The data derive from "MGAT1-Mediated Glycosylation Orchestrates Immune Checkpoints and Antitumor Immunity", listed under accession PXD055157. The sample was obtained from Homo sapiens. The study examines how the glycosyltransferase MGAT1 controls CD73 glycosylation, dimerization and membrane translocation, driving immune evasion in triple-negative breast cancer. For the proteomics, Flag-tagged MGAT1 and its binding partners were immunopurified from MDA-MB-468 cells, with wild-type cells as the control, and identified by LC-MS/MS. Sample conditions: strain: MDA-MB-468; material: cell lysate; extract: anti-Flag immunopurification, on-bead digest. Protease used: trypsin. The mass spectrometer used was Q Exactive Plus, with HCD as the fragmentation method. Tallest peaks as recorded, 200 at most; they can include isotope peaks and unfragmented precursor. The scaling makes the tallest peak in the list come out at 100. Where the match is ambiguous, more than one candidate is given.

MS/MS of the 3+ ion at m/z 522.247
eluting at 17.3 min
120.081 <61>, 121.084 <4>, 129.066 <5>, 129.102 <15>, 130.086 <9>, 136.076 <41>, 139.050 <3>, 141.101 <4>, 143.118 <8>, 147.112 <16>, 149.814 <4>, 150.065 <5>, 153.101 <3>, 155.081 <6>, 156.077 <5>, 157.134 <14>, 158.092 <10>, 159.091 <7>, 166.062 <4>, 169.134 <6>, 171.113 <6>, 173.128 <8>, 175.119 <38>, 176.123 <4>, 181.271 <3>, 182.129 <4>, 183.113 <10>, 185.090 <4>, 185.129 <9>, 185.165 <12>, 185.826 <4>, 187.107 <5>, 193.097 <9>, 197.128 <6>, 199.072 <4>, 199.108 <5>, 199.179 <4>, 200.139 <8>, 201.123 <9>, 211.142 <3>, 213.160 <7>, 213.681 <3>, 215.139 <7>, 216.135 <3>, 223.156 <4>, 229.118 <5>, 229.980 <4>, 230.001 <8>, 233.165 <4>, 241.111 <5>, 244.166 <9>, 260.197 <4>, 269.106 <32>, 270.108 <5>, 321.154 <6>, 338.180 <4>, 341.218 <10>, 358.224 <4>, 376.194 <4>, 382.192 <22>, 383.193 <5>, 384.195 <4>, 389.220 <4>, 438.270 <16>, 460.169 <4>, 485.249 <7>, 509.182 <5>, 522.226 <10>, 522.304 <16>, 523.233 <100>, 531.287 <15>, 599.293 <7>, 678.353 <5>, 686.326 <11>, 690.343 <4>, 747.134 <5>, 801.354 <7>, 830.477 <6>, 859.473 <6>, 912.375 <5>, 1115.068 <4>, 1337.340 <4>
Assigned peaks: 120.081 -> imm F, 121.084 -> imm F isotope, 136.076 -> imm Y, 158.092 -> y1-NH3+, 175.119 -> y1+, 176.123 -> y1+ isotope, 241.111 -> a2+, 269.106 -> b2+, 270.108 -> b2+ isotope, 321.154 -> y2-NH3+, 338.180 -> y2+, 382.192 -> b3+, 383.193 -> internal PSPT, 485.249 -> y3+, 599.293 -> y4+, 686.326 -> y5+, 801.354 -> y6+
Candidate peptides:
1) MHLPSPTDSNFYR, 99%
Modifications: none | Formula: C69H101N19O21S | Matched intensity: 34% | Taxon: Homo sapiens | Precursor neutral mass: 1563.719 Da | Stretches of unproven order: M1-H2, P4-T7